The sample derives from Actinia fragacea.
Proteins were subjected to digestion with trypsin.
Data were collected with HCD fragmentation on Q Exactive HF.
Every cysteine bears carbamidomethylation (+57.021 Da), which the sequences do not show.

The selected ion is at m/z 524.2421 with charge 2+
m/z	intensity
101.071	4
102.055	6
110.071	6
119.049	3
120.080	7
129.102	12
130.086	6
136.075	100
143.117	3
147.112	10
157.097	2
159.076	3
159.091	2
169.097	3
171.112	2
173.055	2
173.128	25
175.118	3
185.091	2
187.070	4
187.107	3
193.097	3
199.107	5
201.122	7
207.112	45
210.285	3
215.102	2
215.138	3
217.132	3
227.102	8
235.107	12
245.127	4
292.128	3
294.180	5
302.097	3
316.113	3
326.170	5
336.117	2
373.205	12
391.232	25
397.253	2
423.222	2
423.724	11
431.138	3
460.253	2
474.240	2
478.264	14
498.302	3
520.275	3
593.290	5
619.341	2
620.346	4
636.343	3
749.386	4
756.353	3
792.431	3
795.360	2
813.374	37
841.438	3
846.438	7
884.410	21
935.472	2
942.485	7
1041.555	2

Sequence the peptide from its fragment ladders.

For precursor m/z 524.2421 and charge 2+: neutral mass 1046.470 Da.

y series, reading in from the C-terminus, initial value water plus a proton (19.018):
y1 147.112: +128.094 = K
y2 294.180: +147.068 = F
y3 391.232: +97.052 = P
y4 478.264: +87.032 = S
y5 593.290: +115.026 = D
y6 756.353: +163.063 = Y
y7 813.374: +57.021 = G
y8 884.410: +71.036 = A
Intact peptide (MH+) less the final y ion: 163.07 = Y

For the b series, read from the N-terminus and start from a proton (1.007):
b2 235.107: +234.100 = possibly A + Y, or F + S, or H + P
b3 292.128: +57.021 = G

The peptide matched here is YAGYDSPFK; its mass is calculated as 1046.471 Da.

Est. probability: 99%
Assignments: Y immonium = 136.075; a2 = 207.112; y7 = 813.374; y3 = 391.232; y8 = 884.410; y4 = 478.264; y1-H2O = 129.102; b2 = 235.107; y1 = 147.112; F immonium = 120.080; y1-NH3 = 130.086; y5 = 593.290; y2 = 294.180; internal PF = 245.127; internal PF-CO = 217.132; y6 = 756.353; b3 = 292.128; internal SP = 185.091; internal GYD = 336.117; internal SP-CO = 157.097; y7-H2O = 795.360; y4-H2O = 460.253